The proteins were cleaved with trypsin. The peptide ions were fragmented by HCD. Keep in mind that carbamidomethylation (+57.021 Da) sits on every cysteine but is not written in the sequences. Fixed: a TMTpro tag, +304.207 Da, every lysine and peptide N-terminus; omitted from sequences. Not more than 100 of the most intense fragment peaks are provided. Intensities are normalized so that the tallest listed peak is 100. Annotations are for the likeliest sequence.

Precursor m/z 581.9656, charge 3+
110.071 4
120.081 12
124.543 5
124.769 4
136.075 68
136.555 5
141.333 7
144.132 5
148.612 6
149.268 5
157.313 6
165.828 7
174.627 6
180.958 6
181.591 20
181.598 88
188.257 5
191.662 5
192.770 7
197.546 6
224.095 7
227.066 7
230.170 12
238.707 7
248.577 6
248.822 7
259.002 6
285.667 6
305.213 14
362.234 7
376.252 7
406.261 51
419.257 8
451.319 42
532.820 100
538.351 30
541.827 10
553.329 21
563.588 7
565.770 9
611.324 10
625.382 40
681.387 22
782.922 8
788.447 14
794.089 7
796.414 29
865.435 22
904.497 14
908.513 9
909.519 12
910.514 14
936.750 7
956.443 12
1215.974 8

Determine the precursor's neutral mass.
1742.875 Da, the result of (m/z minus 1.00728) times 3.

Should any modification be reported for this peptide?
Negative.

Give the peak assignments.
y1 +K = 451.319 | y2 +S = 538.351 | y3 +S = 625.382 | y4 +Y = 788.447 | b1 +T = 406.261 | b2 +F = 553.329 | b3 +Q = 681.387 | b4 +D = 796.414 | b5 +C = 956.443 | imm(F) = 120.081 | imm(Y) = 136.075 | tag ion = 305.213

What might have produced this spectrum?
TFQDCYSSK
Estimated confidence: almost certain